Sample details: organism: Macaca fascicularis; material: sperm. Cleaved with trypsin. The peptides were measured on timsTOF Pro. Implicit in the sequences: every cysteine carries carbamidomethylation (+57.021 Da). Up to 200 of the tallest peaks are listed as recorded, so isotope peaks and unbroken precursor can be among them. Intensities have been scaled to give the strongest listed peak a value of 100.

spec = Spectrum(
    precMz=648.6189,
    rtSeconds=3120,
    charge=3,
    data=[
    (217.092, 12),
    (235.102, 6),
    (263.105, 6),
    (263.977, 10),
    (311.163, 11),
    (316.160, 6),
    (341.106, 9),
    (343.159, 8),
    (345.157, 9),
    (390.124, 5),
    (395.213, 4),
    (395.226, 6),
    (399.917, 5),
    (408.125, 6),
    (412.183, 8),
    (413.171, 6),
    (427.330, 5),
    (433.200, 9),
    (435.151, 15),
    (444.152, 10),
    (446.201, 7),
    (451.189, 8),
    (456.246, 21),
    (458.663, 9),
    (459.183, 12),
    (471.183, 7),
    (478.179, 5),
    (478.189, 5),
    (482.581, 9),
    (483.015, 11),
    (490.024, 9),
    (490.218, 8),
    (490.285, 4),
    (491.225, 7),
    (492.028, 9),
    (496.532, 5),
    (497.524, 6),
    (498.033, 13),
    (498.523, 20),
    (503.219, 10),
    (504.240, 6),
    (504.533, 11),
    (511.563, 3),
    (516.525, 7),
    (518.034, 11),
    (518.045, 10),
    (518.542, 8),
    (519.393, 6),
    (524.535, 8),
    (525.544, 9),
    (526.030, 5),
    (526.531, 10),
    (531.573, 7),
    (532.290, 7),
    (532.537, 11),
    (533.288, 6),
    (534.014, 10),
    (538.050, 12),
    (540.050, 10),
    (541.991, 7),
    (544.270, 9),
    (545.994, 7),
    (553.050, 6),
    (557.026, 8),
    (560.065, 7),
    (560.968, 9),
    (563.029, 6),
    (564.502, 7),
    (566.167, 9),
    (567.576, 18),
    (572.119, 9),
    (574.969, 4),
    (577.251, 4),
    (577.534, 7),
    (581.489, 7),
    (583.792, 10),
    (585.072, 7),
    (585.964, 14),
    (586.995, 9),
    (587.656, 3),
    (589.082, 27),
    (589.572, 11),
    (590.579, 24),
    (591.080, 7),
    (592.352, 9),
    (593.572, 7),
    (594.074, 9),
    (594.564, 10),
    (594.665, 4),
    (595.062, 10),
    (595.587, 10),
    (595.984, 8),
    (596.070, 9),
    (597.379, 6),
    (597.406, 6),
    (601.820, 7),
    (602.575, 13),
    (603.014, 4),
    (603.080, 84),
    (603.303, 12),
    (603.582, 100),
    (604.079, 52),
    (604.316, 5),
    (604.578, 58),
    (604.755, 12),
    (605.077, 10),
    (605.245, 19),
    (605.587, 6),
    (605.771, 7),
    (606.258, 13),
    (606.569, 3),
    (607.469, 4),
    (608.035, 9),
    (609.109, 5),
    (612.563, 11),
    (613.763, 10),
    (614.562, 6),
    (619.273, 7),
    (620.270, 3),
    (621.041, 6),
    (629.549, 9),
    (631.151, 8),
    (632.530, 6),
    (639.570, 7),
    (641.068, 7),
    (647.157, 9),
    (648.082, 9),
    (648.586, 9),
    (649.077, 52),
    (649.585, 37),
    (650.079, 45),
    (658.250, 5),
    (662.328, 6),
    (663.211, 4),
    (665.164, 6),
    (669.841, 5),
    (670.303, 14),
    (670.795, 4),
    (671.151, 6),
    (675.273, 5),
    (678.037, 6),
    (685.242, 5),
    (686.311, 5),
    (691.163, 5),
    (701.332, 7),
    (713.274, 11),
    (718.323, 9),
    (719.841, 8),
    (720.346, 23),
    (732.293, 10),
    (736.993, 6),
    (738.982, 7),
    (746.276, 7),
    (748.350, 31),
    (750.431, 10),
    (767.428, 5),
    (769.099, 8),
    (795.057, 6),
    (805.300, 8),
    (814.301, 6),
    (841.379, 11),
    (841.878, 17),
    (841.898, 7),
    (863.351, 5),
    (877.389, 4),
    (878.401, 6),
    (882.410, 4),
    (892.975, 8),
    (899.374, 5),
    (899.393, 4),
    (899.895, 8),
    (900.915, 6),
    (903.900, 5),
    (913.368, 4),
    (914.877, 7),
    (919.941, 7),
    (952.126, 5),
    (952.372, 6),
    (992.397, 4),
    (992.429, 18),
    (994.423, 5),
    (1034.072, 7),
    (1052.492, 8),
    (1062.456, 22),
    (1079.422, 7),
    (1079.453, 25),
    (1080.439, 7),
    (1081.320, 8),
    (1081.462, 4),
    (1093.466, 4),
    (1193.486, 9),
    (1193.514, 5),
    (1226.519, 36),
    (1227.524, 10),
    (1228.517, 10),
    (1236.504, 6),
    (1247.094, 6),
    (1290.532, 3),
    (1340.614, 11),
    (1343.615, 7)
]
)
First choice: FDGDAVLFSDESEHFTK
Assignment confidence: 99%
Elemental formula: C87H122N20O31; Precursor mass error: -12.1 ppm; Explained intensity: 13%; Cleavage: one end was not made by the enzyme
Fragment assignments:
y3	395.226
y4	532.290
y6	748.350
y7	877.389
y8	992.429
y9	1079.453
y10	1226.519
y10++	613.763
y11++	670.303
y12++	719.841
y15++	841.379
b2	263.105
b4	435.151
b6	605.245
b7	718.323
b16++	899.374
y10-H2O++	604.755
a2	235.102
y15++ M+1	841.878
y10 M+1	1227.524
y10 M+2	1228.517